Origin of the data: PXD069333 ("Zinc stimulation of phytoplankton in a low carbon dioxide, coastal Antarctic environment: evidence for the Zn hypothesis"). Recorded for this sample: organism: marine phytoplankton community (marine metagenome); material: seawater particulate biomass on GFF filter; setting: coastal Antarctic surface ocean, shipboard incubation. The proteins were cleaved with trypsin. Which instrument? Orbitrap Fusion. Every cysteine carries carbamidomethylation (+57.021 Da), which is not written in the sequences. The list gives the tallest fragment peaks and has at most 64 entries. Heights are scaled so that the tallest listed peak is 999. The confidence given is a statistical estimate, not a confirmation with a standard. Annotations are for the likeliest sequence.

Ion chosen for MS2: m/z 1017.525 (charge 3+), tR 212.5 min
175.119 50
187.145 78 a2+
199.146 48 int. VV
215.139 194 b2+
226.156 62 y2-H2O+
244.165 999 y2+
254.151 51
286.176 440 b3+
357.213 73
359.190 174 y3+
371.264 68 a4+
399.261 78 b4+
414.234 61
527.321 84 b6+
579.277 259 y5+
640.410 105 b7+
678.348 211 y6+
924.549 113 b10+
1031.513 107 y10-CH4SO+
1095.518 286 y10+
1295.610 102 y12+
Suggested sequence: TLAIAGLGNIGSM(ox)VADAALSLGM(ox)NVVGYDPK
Certainty: 90%
Could also be: -
Chemical formula: C132H220N34O44S2 | Calculated mass: 3049.5464 Da | Backbone bonds with an ion: 12 of 30 | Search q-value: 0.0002 | Observed mass: 3049.553 Da